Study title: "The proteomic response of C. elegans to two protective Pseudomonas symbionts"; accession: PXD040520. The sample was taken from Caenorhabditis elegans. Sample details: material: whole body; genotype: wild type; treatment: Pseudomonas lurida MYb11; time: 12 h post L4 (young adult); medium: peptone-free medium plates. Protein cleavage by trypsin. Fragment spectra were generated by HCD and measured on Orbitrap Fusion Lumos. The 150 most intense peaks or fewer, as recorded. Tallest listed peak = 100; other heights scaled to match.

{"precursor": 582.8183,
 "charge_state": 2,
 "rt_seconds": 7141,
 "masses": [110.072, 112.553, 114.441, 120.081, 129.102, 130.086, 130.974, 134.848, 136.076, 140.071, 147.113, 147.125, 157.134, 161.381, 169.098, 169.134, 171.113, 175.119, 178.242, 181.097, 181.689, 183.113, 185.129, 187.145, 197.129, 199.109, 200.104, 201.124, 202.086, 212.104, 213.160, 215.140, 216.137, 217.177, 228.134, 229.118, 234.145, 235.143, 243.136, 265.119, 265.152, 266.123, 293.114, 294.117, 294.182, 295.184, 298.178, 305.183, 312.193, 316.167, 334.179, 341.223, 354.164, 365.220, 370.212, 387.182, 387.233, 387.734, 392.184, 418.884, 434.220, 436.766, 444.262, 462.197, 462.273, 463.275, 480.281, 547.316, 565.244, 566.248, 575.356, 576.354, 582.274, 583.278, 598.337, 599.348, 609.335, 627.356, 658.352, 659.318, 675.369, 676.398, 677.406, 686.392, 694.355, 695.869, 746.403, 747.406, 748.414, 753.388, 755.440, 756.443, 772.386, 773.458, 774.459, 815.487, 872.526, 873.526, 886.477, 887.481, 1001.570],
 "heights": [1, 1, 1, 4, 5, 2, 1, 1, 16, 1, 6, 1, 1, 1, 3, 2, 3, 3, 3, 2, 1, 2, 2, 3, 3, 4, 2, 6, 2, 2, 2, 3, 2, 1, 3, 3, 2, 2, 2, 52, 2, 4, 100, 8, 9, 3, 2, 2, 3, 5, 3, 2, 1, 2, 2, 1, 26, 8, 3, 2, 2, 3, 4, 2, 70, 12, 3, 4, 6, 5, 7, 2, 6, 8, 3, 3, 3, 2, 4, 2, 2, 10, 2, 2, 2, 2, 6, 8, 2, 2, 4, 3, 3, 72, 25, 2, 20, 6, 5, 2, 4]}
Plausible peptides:
* YEVPTIPAFK [secure, 99%]
Mods: none
Elemental formula: C57H85N11O15
Share of listed intensity explained: 77%
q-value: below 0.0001
Stretches of unproven order: P4-T5
Fragment annotation: b2 (293.114), y7 (773.458), y4 (462.273), a2 (265.119), y7++ (387.233), y7 isotope (774.459), y8 (872.526), imm(Y) (136.076), y4 isotope (463.275), y2 (294.182), y7++ isotope (387.734), b2 isotope (294.117), y5 (575.356), int. EV-CO (201.124), y1 (147.113), y8 isotope (873.526), int. PAF (316.167), y1-H2O (129.102), a2 isotope (266.123), y7-H2O (755.440), imm(F) (120.081), int. PT (199.109), y9 (1001.570), y4-H2O (444.262), int. TI (215.140), b3 (392.184), int. PTI (312.193), int. TI-CO (187.145), y2 isotope (295.184), int. PTIPA (480.281), int. PA (169.098), int. EV (229.118), y8++ (436.766), int. VP (197.129), int. PT-CO (171.113), y7-H2O isotope (756.443), int. PT-H2O (181.097), int. VPT (298.178), y1-NH3 (130.086), int. VP-CO (169.134), int. PTIPAF (627.356), y3 (365.220)
Likely interfering peptide: LNKETADLLAQLEASK, charge 3, m/z 581.99; its peaks: b2 (228.134), y2 (234.145), y3 (305.183), y6 (675.369), y7 (746.403), b7 (772.386)